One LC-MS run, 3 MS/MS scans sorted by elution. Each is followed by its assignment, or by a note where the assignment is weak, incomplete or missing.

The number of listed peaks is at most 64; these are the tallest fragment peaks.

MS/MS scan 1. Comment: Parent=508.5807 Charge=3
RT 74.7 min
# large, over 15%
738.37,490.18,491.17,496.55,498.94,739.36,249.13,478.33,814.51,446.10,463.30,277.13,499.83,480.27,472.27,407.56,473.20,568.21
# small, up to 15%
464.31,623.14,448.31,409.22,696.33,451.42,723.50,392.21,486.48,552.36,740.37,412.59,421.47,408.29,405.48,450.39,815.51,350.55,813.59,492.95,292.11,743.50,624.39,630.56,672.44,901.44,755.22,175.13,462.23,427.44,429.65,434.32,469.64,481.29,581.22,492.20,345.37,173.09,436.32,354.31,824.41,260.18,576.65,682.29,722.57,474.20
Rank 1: EIENLTQQYEEK
Reliability: probable
Elemental formula: C65H102N16O26
Error: +3.4 ppm
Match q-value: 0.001
What each peak is: 463.30 [y7++]; 568.21 [y4]; 696.33 [y5]; 412.59 [y6++]; 350.55 [b6++]; 581.22 [b5-H2O]; 824.41 [y6]; 682.29 [b6-H2O]

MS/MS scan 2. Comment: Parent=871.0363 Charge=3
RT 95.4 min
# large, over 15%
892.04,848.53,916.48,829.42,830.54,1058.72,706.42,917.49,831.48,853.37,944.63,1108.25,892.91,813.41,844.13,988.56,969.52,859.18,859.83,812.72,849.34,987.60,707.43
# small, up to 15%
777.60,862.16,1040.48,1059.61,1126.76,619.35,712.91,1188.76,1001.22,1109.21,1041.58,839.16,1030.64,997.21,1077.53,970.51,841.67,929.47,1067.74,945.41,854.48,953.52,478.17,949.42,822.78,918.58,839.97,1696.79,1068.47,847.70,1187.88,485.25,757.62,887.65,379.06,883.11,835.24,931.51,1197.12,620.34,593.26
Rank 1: M(ox)AC(cam)VDINEC(cam)DEAEAASPLC(cam)VNAR
Reliability: confident
Elemental formula: C102H167N31O41S4
Error: +2.0 ppm
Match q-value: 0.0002
What each peak is: 892.04 [b16++]; 848.53 [b15++]; 916.48 [y8]; 829.42 [y7]; 830.54 [y7 isotope]; 1058.72 [y10]; 706.42 [b6]; 917.49 [y8 isotope]; 944.63 [y17-H2O++]; 1108.25 [y20-H2O++]; 969.52 [y9-H2O]; 987.60 [y9]; 707.43 [b6 isotope]; 777.60 [b13++]; 1040.48 [y10-H2O]; 1059.61 [y10 isotope]; 1126.76 [b20++]; 619.35 [y5]; 712.91 [b12++]; 1001.22 [y18-H2O++]; 1041.58 [y10-H2O isotope]; 997.21 [b18++]; 970.51 [y9-H2O isotope]; 1067.74 [y19++]; 953.52 [y17++]; 478.17 [b4]; 949.42 [b8]; 887.65 [y16-H2O++]; 379.06 [b3]; 883.11 [b16-H2O++]; 1197.12 [y21++]; 620.34 [y5 isotope]; 593.26 [b5]

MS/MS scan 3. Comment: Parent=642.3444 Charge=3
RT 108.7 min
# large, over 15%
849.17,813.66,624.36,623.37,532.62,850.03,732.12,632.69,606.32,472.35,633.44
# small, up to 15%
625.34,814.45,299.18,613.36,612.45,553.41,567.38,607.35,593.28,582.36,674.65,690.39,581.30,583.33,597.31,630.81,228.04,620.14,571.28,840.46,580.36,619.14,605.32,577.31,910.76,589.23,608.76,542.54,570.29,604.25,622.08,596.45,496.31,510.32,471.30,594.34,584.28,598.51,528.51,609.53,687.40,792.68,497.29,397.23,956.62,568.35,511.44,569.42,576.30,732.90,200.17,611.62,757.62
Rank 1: unidentified

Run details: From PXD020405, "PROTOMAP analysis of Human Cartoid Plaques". The material is from Homo sapiens. The study compares the proteome of ruptured (ulcerated) regions of human carotid atherosclerotic plaques with stable plaque tissue from the same specimens, using the PROTOMAP approach. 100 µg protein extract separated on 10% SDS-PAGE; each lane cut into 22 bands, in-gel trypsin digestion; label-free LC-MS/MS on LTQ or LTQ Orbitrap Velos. Sample details: material: carotid atherosclerotic plaque tissue; clinical group: carotid atherosclerosis; method: SDS-PAGE in-gel tryptic digest, label-free LC-MS/MS; fraction: gel band 2. The protease here was trypsin. Precursors were fragmented using CID. Expect fragment mass errors of up to 0.5 m/z.